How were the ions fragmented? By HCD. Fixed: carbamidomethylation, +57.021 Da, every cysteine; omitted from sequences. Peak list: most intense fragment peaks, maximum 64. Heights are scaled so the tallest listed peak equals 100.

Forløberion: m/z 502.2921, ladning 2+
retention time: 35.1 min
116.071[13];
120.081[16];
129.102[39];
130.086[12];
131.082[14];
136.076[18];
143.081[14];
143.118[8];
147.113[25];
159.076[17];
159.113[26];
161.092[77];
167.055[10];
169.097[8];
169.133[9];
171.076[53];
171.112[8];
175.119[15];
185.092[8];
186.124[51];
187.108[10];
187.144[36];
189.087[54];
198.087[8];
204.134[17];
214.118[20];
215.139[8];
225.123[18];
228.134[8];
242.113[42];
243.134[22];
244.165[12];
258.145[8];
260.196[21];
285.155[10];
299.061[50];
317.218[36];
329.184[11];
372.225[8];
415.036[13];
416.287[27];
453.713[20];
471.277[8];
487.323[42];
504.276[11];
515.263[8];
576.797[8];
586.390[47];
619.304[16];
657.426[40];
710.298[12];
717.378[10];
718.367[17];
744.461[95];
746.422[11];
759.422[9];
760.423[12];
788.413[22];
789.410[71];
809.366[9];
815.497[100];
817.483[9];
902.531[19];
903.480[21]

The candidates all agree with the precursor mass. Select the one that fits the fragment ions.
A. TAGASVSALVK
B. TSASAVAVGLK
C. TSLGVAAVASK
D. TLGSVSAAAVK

Selected: B, TSASAVAVGLK. The b and y ions that match come to 2 for A, 12 for B, 4 for C and 4 for D.

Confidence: high, 99%
Peak annotations: 147.113 y1, 260.196 y2, 317.218 y3, 416.287 y4, 487.323 y5, 244.165 y5^2, 586.390 y6, 657.426 y7, 744.461 y8, 815.497 y9, 902.531 y10, 189.087 b2, 129.102 y1-18, 130.086 y1-17, 171.076 b2-18, 242.113 b3-18, 161.092 a2, 131.082 int(SA-28), 143.118 int(AV-28), 159.076 int(SA), 171.112 int(AV), 228.134 int(AVG), 258.145 int(SAV), 329.184 int(ASAV)